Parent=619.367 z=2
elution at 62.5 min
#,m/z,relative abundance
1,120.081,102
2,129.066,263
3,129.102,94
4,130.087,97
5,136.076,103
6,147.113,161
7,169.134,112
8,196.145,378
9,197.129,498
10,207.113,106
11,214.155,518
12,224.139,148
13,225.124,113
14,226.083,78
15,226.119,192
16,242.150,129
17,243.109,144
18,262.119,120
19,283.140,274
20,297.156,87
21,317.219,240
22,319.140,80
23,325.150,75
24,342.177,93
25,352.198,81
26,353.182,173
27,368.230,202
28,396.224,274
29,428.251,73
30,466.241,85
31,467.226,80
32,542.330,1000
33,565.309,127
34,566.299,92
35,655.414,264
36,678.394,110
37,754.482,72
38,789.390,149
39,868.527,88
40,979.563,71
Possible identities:
  QIQNVLPQGIK (0.99)
Modified residues: none
Calculated mass: 1236.7190 Da
Bond coverage: 7 of 10
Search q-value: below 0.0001
Source protein: Ubiquinone biosynthesis accessory factor UbiK (ubiK, B4EW42)
Location: 13-23
Neutral mass: 1236.719 Da
Residues the ladder does not order: Q1-I2, P7-Q8, G9-I10
Marked peaks: 542.330 y5, 214.155 a2, 396.224 int. LPQG, 283.140 int. PQG, 655.414 y6, 317.219 y3, 226.119 int. PQ, 353.182 b3-NH3, 147.113 y1, 224.139 b2-H2O, 243.109 int. QN, 242.150 b2, 565.309 b5-H2O, 225.124 b2-NH3, 678.394 b6-H2O, 130.087 y1-NH3, 129.102 y1-H2O, 342.177 int. QNV, 566.299 b5-NH3, 868.527 y8, 466.241 b4-H2O, 352.198 b3-H2O, 467.226 b4-NH3, 428.251 y4-NH3, 754.482 y7, 979.563 y9-NH3

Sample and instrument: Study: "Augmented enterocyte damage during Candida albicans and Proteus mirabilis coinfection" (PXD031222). Organisms in this study: Candida albicans and Proteus mirabilis HI4320. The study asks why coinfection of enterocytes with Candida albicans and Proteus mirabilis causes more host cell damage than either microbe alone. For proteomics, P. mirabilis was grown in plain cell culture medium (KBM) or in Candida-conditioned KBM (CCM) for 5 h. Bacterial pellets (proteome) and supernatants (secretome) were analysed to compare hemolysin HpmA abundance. Experimental condition: strain: HI4320; medium: KBM cell culture medium; treatment: none (unconditioned medium); time: 5 h. The proteins had been digested by trypsin. Spectra from Q Exactive HF.